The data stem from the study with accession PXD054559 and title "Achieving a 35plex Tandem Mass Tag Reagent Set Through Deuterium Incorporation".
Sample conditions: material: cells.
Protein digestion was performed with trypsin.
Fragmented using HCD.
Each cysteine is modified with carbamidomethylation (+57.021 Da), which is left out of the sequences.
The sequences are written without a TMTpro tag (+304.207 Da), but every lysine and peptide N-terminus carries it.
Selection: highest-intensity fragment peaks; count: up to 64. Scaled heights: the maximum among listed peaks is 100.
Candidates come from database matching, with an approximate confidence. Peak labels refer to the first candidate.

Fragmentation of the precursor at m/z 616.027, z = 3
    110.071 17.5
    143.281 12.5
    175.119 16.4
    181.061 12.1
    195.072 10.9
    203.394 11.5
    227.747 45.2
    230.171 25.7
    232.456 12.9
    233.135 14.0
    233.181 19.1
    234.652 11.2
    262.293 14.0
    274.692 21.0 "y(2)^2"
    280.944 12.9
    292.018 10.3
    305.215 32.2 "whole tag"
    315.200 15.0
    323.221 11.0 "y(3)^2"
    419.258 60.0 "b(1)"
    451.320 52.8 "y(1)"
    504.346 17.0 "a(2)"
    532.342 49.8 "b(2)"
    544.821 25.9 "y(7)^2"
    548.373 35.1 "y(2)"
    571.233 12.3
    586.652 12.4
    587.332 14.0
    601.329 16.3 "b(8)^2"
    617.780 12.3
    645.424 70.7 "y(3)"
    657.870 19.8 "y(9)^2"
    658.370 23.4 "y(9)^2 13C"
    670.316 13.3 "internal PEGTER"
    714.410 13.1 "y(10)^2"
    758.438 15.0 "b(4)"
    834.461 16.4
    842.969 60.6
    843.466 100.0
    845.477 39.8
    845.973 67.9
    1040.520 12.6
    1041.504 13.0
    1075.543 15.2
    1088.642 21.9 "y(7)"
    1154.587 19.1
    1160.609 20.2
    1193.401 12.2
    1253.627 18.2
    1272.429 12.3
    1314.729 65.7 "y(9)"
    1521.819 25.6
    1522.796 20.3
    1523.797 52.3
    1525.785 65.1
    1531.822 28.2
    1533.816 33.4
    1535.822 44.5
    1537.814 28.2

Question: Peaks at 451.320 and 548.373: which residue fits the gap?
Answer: The match is proline (P): gap 97.053, residue mass 97.053.

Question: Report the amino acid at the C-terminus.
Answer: K (lysine).

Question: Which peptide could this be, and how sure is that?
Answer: NLPEGTERPPK
Conf.: 99%
Other possibilities: none close

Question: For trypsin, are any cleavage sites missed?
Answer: Missed cleavages: none.

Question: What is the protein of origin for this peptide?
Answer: Caskin-2 (CASKIN2, Q8WXE0), residues 731 to 741.